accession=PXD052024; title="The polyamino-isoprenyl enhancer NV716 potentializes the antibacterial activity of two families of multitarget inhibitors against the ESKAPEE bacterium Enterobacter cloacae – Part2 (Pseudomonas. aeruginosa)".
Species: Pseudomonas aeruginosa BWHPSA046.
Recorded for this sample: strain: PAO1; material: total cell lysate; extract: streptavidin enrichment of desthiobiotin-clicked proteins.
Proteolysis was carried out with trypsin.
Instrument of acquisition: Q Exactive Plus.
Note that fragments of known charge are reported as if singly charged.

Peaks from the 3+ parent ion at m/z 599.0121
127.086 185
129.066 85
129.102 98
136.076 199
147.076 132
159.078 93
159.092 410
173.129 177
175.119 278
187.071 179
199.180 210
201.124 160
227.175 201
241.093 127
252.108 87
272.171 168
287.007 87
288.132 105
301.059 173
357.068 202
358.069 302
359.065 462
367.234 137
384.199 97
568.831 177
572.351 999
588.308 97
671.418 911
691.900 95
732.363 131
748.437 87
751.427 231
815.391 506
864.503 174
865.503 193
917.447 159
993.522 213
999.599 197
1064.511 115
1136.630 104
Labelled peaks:
- a(2), 159.08
- y(1), 175.12
- b(2), 187.07
- y(10)^2+, 568.83
- y(5), 572.35
- y(6), 671.42
- y(12)^2+, 691.90
- y(13)^2+, 748.44
- b(9)-18, 993.52
- y(9), 999.60
Suggested sequence: EGLLFVHNTLVGLNLR, probability 0.99
Mods: none; Monoisotopic mass: 1794.0152 Da; Mass error: -0.4 ppm; Matched intensity: 37%; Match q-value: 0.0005; Residues the ladder does not order: E1-G2, F5-V6, N8-L10, G12-L15